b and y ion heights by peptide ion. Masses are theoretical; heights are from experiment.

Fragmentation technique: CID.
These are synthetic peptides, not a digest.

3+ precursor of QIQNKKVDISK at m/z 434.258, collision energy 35
147.113 17 y1
174.118 1 y3^2
234.145 12 y2
242.150 5 b2
281.166 11 y5^2
306.677 1 b5^2
345.213 41 y6^2
347.229 100 y3
370.208 5 b3
370.724 5 b6^2
409.261 12 y7^2
420.259 5 b7^2
462.256 26 y4
466.282 24 y8^2
477.772 33 b8^2
484.251 1 b4
530.311 34 y9^2
534.314 10 b9^2
561.324 57 y5
577.830 38 b10^2
586.854 29 y10^2
612.346 2 b5
689.419 12 y6
740.441 1 b6
817.514 1 y7
839.510 1 b7
931.557 1 y8
1059.616 1 y9

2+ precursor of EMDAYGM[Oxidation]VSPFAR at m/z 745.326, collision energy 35
246.156 2 y2
261.090 1 b2
338.692 1 y6^2
376.117 3 b3
393.224 2 y3
412.210 1 y7^2
440.721 1 y8^2
447.154 4 b4
490.277 82 y4
522.253 5 y9^2
557.771 4 y10^2
577.309 87 y5
610.218 17 b5
615.285 9 y11^2
667.239 4 b6
676.378 30 y6
680.805 2 y12^2
814.275 9 b7
823.413 13 y7
880.435 100 y8
913.343 27 b8
1000.375 29 b9
1043.498 37 y9
1097.428 1 b10
1114.535 8 y10
1229.562 8 y11
1244.496 2 b11
1315.533 6 b12
1360.602 1 y12

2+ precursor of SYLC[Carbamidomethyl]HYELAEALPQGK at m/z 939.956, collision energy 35
332.193 3 y3
364.187 3 b3
407.227 1 y8^2
429.246 94 y4
524.217 6 b4
528.290 1 y10^2
542.330 19 y5
569.255 1 b9^2
613.367 20 y6
661.276 11 b5
669.295 3 b11^2
678.351 11 y12^2
742.409 21 y7
758.367 29 y13^2
774.364 5 b13^2
813.446 26 y8
814.909 24 y14^2
824.340 26 b6
838.393 2 b14^2
896.440 7 y15^2
926.531 20 y9
953.382 13 b7
1055.573 33 y10
1066.466 27 b8
1137.503 28 b9
1218.636 39 y11
1266.546 26 b10
1337.583 50 b11
1355.695 22 y12
1450.667 100 b12
1515.726 6 y13
1547.720 1 b13
1628.810 1 y14
1675.778 4 b14
1732.800 1 b15

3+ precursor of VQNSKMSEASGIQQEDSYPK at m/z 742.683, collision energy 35
228.134 5 b2
244.166 27 y2
279.156 1 b5^2
342.177 3 b3
388.192 1 b7^2
407.229 24 y3
429.209 2 b4
433.698 4 y7^2
452.713 1 b8^2
488.232 5 b9^2
494.261 21 y4
497.727 23 y8^2
531.748 10 b10^2
554.269 7 y9^2
557.304 6 b5
560.259 19 b11^2
582.780 7 y10^2
609.288 25 y5
616.801 41 b12^2
626.296 21 y11^2
661.815 7 y12^2
680.830 31 b13^2
688.345 7 b6
726.336 9 y13^2
738.330 1 y6
769.852 1 y14^2
775.377 4 b7
809.380 16 b15^2
835.372 7 y15^2
866.389 58 y7
904.419 9 b8
910.410 28 b17^2
942.936 4 y17^2
975.456 21 b9
991.942 100 b18^2
994.448 65 y8
999.957 16 y18^2
1040.468 3 b19^2
1062.488 12 b10
1107.532 6 y9
1119.510 13 b11
1164.553 8 y10
1232.594 10 b12
1251.585 5 y11
1322.622 1 y12
1360.653 3 b13
1669.737 1 y15

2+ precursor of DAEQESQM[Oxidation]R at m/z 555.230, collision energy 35
175.119 7 y1
187.071 6 b2
269.126 1 y4^2
316.114 14 b3
322.154 11 y2
397.677 6 y6^2
444.173 23 b4
450.213 14 y3
462.198 25 y7^2
497.717 12 y8^2
537.245 100 y4
573.215 22 b5
660.247 4 b6
666.288 30 y5
788.306 2 b7
794.346 27 y6
923.389 5 y7
935.341 6 b8